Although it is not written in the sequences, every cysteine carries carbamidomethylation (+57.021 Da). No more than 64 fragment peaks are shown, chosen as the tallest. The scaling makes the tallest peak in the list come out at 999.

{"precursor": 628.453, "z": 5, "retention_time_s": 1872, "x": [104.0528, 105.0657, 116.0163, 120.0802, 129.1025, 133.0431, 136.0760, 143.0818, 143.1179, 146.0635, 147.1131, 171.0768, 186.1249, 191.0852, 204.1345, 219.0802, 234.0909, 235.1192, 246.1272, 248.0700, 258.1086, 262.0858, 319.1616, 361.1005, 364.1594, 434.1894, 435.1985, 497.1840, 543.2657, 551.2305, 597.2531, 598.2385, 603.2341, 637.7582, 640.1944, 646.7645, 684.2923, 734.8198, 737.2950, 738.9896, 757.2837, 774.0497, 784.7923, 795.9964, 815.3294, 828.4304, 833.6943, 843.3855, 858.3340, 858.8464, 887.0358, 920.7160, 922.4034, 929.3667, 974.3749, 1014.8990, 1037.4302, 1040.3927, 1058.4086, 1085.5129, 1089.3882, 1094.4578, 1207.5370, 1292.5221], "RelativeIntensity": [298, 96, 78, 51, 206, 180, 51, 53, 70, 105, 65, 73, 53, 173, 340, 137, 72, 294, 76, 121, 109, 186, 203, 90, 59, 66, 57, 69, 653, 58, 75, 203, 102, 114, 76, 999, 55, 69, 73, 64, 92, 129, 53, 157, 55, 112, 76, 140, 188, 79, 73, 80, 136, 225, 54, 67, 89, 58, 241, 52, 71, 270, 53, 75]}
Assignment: MSCTCLGN[+0.9840]GKGEFKCDPHEATCYDDGK
Probability correct: 85%
Other candidates: MSCTCLGNGKGEFKCDPHEATCYDDGK via the M+1 peak, 5%
Modifications: deamidation on N8
Theoretical neutral mass: 3137.2293 Da
Share of listed intensity explained: 66%
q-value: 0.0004
Source protein: Fibronectin (Fn1, P11276)
Residues whose order the peaks leave open: M1-S2, G7-K10, G11-D16
Ion assignments, taking the likeliest candidate: 104.05: imm(M) | 120.08: imm(F) | 129.10: y1-H2O | 133.04: imm(C(cam)) | 136.08: imm(Y) | 147.11: y1 | 186.12: y2-H2O | 191.09: a2 | 204.13: y2 | 219.08: b2 | 234.09: int CT-CO | 235.12: int PH | 248.07: int SC | 262.09: int CT | 319.16: y3 | 361.10: b3-H2O | 364.16: int PHE | 434.19: y4 | 435.20: int PHEA | 551.23: int FKCD | 597.25: y5 | 598.24: y10^2+ | 637.76: y11-H2O^2+ | 640.19: b5 | 646.76: y11^2+ | 737.30: b19^3+ | 757.28: y6 | 796.00: y21^3+ | 833.69: y22^3+ | 858.33: y7 | 887.04: y23^3+ | 920.72: y24^3+ | 929.37: y8 | 1014.90: y17^2+ | 1040.39: y9-H2O | 1058.41: y9 | 1292.52: y11

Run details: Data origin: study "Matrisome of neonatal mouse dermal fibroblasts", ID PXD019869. The sample was obtained from Mus musculus. Enzymatic digestion was performed using trypsin. The peptides were measured on LTQ Orbitrap Velos.